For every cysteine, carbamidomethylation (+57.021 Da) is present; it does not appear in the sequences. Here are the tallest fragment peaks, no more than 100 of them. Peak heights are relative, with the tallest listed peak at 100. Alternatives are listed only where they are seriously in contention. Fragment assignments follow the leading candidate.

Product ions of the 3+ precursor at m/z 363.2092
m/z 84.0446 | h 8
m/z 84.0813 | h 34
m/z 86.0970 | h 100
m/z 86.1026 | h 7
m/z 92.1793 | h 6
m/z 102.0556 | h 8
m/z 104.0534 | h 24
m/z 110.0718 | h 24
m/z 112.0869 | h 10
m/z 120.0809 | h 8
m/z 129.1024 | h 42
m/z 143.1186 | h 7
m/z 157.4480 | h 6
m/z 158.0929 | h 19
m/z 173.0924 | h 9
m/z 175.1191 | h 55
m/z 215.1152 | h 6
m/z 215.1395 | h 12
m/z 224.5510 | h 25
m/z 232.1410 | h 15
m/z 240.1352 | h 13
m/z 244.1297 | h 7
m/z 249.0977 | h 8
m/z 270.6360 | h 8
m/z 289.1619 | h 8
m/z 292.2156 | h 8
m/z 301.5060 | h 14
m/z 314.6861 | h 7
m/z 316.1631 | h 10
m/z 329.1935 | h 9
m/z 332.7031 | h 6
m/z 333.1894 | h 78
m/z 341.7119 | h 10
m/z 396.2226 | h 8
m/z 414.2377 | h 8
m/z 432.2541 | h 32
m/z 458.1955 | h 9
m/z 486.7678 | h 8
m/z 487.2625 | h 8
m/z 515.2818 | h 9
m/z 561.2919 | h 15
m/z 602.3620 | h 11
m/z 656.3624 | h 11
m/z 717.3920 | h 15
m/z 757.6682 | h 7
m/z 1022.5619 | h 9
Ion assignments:
mz,ion
175.12,y1 +R
232.14,y2 +G
333.19,y3 +T
432.25,y4 +V
602.36,y6 +GL
717.39,y7 +D
656.36,b6
158.09,y1-NH3
215.12,y2-NH3
316.16,y3-NH3
215.14,a2
244.13,int(KD)
414.24,int(KDGL)
84.04,E-H2O immonium
84.08,K-NH3 immonium
86.10,L/I immonium
102.06,E immonium
112.09,R-NH3 immonium
Assignment: LEKDGLVTGR (99%)
PTMs: none | Monoisotopic mass: 1086.6033 Da | Precursor mass error: +2.2 ppm | Cleavages seen: 6 of 9 | Precursor neutral mass: 1086.606 Da

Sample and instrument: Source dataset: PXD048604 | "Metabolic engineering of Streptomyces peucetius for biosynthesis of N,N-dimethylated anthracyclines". The analysed material came from Streptomyces peucetius subsp. caesius. Proteins were subjected to digestion with trypsin. Spectra were recorded on Q Exactive HF using HCD fragmentation.